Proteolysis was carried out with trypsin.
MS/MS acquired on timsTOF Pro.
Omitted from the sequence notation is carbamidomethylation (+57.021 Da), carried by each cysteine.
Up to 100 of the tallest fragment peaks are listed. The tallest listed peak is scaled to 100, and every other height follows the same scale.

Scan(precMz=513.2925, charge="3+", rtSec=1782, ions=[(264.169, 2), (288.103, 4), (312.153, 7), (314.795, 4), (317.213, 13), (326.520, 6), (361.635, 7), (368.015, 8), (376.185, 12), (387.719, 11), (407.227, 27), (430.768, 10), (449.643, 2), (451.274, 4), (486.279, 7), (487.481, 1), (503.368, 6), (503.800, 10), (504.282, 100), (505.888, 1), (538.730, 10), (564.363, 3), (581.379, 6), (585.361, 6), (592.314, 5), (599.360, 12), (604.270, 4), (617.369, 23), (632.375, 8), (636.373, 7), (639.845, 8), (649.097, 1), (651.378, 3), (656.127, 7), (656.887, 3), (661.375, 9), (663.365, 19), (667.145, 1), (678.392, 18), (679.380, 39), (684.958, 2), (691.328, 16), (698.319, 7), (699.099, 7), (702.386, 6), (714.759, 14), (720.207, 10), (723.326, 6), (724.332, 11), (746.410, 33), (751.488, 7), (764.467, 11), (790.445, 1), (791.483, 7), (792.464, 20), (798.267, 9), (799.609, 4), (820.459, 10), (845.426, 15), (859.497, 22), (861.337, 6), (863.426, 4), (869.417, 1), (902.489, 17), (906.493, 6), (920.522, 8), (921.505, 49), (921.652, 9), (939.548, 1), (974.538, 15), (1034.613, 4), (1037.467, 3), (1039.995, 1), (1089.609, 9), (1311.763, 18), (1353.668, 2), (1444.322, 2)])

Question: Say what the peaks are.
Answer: 407.227 y3 +PYK, 504.282 y4 +P, 617.369 y5 +I, 746.410 y6 +E, 859.497 y7 +L, 451.274 b5, 679.380 b7 +LN[Deamidated], 792.464 b8 +L, 921.505 b9 +E, 661.375 b7-H2O, 764.467 a8

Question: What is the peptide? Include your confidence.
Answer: {"KGPAPLN[Deamidated]LEIPPYK": 0.99}

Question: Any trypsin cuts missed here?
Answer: Missed after K1; count 1.

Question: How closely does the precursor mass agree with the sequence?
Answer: theoretical_mz=513.2923; error=+0.3 ppm.

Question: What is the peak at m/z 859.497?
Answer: Assignment for m/z 859.497: y7, i.e. the last 7 residues (LEIPPYK), charge 1+.